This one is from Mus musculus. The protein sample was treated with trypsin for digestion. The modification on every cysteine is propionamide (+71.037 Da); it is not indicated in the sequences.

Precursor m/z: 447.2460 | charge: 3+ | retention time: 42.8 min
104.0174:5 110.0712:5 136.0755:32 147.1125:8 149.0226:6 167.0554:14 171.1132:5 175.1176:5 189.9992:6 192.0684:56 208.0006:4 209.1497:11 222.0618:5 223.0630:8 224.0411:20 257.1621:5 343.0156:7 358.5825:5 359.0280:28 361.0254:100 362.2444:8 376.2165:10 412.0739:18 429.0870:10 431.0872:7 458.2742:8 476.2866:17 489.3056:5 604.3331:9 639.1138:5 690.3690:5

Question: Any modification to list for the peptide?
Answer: No, there is none to report.

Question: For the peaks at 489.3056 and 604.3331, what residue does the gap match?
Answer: gap=115.0275; residue=aspartate (D); residue mass=115.0269

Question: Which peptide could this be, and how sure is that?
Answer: KFLSPYDLTQK (99%)

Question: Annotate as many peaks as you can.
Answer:
147.1125 → y(1)
376.2165 → y(3)
489.3056 → y(4)
604.3331 → y(5)
476.2866 → b(4)
257.1621 → y(2)-H2O
458.2742 → b(4)-H2O
136.0755 → imm(Y)

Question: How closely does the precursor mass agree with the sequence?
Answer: The error is -1.6 ppm, given a calculated m/z of 447.2467.

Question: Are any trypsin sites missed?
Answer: No cut occurred after K1, so the count is 1.

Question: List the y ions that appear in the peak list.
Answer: y1, y3, y4 and y5.